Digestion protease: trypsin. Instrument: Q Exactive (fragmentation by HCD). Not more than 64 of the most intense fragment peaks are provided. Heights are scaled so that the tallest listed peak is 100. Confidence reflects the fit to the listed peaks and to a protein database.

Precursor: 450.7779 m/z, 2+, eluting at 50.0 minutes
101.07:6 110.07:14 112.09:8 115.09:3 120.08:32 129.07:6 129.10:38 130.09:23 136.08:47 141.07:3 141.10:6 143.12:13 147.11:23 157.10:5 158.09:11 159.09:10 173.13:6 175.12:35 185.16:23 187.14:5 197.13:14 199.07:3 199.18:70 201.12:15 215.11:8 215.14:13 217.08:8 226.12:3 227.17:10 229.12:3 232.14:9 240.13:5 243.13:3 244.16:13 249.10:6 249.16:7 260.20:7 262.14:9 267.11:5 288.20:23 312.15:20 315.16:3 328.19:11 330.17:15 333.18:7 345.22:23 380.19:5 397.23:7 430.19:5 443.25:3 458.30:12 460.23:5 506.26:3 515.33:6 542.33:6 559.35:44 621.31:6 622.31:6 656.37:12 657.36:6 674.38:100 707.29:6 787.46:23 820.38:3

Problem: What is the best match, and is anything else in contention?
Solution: LLDTLLGR
Probability: 99%
Competing matches: none found

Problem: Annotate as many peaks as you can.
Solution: 175.12 -> y1 | 232.14 -> y2 | 345.22 -> y3 | 458.30 -> y4 | 559.35 -> y5 | 674.38 -> y6 | 787.46 -> y7 | 227.17 -> b2 | 443.25 -> b4 | 158.09 -> y1-NH3 | 215.11 -> y2-NH3 | 328.19 -> y3-NH3 | 542.33 -> y5-NH3 | 656.37 -> y6-H2O | 199.18 -> a2 | 187.14 -> internal TL-CO | 197.13 -> internal TL-H2O | 199.07 -> internal DT-H2O | 201.12 -> internal LD-CO | 215.14 -> internal TL | 217.08 -> internal DT | 229.12 -> internal LD | 312.15 -> internal LDT-H2O | 330.17 -> internal LDT | 112.09 -> immonium R-NH3

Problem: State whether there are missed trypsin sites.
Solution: None were missed.